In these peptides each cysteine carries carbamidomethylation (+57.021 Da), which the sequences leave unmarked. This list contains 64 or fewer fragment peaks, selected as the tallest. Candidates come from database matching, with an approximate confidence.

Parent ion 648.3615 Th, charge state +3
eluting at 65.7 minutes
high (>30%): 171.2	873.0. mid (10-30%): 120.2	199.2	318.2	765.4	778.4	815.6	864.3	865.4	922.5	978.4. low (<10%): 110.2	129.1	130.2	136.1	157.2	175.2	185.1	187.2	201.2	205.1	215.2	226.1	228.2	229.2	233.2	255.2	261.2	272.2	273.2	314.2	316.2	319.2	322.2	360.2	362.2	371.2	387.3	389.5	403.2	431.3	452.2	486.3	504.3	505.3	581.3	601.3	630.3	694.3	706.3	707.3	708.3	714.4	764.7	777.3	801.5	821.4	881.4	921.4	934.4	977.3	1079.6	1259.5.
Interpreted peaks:
175.2,y1 +R
452.2,y3 +NY
581.3,y4 +E
694.3,y5 +I
765.4,y6 +A
921.4,y8 +GV
1259.5,y11 +PQI
630.3,y11²⁺
764.7,y13²⁺ +LR
815.6,y14²⁺ +T
873.0,y15²⁺ +D
922.5,y16²⁺ +V
199.2,b2 +VV
314.2,b3 +D
1079.6,b10
157.2,y1-H2O
171.2,a2
387.3,a4
136.1,Y immonium
Putative peptide: VVDTLRPQIGVAIENYR - confident
PTMs: none; Elemental formula: C86H143N25O26; Calculated monoisotopic mass: 1942.0636 Da; Matched intensity: 50%; Bond coverage: 12 of 16; Taxon: Salmonella phage; Precursor neutral mass: 1942.063 Da

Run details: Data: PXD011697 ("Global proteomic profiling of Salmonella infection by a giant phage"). Taxon: Salmonella phage SPN3US. Sample details: material: cells; medium: M9CA medium with glucose. The peptides result from digestion with trypsin. The mass spectrometer used for acquisition was Orbitrap Fusion Lumos. The fragment scans are low resolution (about ±0.5 m/z).